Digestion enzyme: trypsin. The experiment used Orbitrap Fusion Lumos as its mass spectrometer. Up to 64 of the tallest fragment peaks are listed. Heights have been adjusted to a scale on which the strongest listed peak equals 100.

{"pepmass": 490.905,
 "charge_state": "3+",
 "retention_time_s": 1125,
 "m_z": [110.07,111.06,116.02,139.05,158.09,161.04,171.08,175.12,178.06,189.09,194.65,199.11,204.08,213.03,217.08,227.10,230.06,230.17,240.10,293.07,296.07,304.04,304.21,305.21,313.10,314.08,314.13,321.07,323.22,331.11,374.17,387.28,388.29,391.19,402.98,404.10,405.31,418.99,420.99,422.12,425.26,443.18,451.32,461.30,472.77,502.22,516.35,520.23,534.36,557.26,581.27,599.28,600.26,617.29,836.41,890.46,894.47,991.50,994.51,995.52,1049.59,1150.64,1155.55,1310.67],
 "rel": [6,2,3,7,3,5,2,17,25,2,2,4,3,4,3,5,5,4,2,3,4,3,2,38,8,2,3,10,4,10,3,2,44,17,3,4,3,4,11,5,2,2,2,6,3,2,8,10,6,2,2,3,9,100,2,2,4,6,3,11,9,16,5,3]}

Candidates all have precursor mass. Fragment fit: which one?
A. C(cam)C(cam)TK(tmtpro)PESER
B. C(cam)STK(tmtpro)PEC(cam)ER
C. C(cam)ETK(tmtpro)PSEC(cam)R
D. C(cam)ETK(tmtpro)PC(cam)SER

The answer is A. In terms of matched b and y ions, the counts are 9 for A, 2 for B, 2 for C and 3 for D.

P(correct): 0.99
Fragment assignments: 158.09 -> y1-NH3, 175.12 -> y1, 189.09 -> internal-ES-CO, 199.11 -> internal-PE-CO, 217.08 -> internal-ES, 227.10 -> internal-PE, 293.07 -> a2, 305.21 -> whole tag, 314.13 -> internal-PES, 321.07 -> b2, 374.17 -> y3-NH3, 391.19 -> y3, 404.10 -> b3-H2O, 422.12 -> b3, 443.18 -> internal-PESE, 502.22 -> y4-H2O, 516.35 -> internal-TK(tmtpro)-H2O, 520.23 -> y4, 534.36 -> internal-TK(tmtpro), 599.28 -> y5-H2O, 600.26 -> y5-NH3, 617.29 -> y5, 836.41 -> b4-H2O, 1049.59 -> y6, 1150.64 -> y7, 1310.67 -> y8